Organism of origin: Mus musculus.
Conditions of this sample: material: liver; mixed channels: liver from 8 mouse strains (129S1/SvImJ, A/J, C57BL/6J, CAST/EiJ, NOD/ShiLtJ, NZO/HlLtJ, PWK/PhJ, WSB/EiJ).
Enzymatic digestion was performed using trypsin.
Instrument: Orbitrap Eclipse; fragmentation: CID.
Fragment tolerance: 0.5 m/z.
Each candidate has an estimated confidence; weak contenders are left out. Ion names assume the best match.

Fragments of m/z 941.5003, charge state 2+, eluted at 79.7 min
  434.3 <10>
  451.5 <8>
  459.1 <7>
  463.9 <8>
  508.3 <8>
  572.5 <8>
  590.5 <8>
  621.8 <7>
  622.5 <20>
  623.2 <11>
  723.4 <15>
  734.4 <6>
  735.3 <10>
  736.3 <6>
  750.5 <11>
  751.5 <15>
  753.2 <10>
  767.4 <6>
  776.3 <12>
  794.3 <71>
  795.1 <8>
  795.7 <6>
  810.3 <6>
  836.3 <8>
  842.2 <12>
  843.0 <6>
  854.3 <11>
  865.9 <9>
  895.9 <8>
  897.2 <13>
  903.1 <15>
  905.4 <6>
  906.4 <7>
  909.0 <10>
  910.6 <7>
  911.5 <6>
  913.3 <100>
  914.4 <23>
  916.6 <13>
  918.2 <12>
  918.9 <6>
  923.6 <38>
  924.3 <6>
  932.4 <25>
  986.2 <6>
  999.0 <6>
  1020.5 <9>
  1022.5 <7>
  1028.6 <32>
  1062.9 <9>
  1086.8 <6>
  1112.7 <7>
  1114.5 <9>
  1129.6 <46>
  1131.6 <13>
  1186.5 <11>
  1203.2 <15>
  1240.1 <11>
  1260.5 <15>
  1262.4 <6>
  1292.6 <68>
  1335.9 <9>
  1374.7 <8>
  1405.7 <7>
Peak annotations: y1 +K(tmtpro) 451.5 | y2 +G 508.3 | y3 +N 622.5 | y4 +E 751.5 | y6 +NY 1028.6 | y7 +T 1129.6 | y8 +Y 1292.6 | y9 +I 1405.7 | b5 590.5 | b7 +YT 854.3 | b9 +NY 1131.6 | b10 +E 1260.5 | b11 +N 1374.7 | y1-NH3 434.3 | y4-NH3 734.4 | b4-H2O 459.1 | b5-H2O 572.5 | b6-H2O 735.3 | b9-NH3 1114.5 | precursor-H2O²⁺ 932.4
Peptide: YVTLIYTNYENGK(tmtpro) (firm)
Calculated mass: 1880.9845 Da
Mass error: +0.8 ppm
Cleavages seen: 8 of 12
From protein: Glutathione S-transferase P 1 (Gstp1, P19157)
Precursor neutral mass: 1880.986 Da